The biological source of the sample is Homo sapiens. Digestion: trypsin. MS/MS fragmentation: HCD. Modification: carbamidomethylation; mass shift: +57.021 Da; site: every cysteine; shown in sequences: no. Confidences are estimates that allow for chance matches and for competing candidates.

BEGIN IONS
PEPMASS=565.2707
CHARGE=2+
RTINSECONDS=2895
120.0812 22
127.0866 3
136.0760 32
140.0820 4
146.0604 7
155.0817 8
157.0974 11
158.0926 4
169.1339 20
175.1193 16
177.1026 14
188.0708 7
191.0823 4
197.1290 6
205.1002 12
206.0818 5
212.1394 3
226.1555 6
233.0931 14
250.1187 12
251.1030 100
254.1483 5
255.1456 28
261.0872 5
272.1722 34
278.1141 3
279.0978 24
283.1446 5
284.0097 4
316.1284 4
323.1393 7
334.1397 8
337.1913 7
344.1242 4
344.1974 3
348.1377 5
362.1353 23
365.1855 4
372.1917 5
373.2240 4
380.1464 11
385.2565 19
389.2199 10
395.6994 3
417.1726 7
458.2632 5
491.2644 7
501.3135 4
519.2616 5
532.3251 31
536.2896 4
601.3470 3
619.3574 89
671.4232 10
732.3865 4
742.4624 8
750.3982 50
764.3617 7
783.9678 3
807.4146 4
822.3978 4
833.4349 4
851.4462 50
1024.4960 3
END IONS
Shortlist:
1. N[Deamidated]YTMSFLPR - firm, 99%
PTMs: deamidation on N1
Chemical formula: C51H76N12O15S
Precursor neutral mass: 1128.527 Da
Order not shown by the fragments: N1-Y2
Peak labels:
175.1193 → y1
272.1722 → y2
385.2565 → y3
532.3251 → y4
619.3574 → y5
750.3982 → y6
851.4462 → y7
279.0978 → b2
380.1464 → b3
158.0926 → y1-NH3
255.1456 → y2-NH3
601.3470 → y5-H2O
732.3865 → y6-H2O
833.4349 → y7-H2O
261.0872 → b2-H2O
362.1353 → b3-H2O
251.1030 → a2
120.0812 → immonium F
136.0760 → immonium Y